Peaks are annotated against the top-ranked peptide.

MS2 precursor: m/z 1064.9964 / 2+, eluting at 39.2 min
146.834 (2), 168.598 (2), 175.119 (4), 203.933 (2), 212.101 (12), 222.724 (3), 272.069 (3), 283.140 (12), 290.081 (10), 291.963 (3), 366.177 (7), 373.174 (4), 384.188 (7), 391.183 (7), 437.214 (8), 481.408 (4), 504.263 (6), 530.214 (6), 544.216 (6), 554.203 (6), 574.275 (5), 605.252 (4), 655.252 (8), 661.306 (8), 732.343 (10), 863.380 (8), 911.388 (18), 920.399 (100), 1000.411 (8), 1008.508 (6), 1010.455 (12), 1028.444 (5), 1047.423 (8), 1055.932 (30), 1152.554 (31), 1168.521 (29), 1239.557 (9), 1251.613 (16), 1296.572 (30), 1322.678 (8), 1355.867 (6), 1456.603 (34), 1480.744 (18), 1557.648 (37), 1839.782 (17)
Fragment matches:
  391.183 y3
  504.263 y4
  1008.508 y9
  1152.554 y11
  1251.613 y12
  1322.678 y13
  1480.744 y15
  373.174 y3-H2O
  732.343 y15-NH3²⁺
  530.214 b5-H2O
Suggested sequence: TTESETGTAVGSFSQAALEDK
Probability: 90%
Calculated monoisotopic mass: 2127.9808 Da; Precursor neutral mass: 2127.978 Da; Order not shown by the fragments: T1-T6, G7-T8, G11-S12, F13-A17, E19-K21

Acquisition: The material is from Arabidopsis thaliana. Protein cleavage by trypsin.